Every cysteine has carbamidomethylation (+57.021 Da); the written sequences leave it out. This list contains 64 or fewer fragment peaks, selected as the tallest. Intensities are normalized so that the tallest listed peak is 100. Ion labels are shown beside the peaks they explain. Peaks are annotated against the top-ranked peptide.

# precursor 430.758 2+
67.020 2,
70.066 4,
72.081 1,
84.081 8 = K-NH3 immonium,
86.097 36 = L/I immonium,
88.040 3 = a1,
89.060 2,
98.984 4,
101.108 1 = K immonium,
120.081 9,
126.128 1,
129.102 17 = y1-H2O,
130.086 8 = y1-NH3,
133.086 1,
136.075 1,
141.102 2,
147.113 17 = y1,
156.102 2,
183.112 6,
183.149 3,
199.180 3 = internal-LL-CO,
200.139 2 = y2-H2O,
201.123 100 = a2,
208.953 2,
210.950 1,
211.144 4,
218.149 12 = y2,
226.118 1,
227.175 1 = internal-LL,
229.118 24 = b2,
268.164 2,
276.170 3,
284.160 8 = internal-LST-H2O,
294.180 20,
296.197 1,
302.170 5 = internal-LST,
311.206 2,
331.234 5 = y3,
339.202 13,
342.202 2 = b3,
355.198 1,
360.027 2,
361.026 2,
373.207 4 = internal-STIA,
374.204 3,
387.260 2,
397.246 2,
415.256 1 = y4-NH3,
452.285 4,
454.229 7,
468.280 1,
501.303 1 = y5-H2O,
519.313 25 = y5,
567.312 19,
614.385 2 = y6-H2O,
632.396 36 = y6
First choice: DLLSTIAK [99%]
Theoretical neutral mass: 859.5015 Da; From protein: ATP synthase subunit alpha (NEZAVI_LOCUS3566, A0A9P0H3J9); Protein positions: 518-525; Species: Nezara viridula; Residues the ladder does not order: D1-L2, S4-T5

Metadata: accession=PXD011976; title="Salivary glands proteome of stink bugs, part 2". The sample is from Nezara viridula. Conditions of this sample: material: salivary glands; sex and stage: mature female; extract: soluble protein extract, trypsin digest. Digested with trypsin. Spectra from Q Exactive Plus.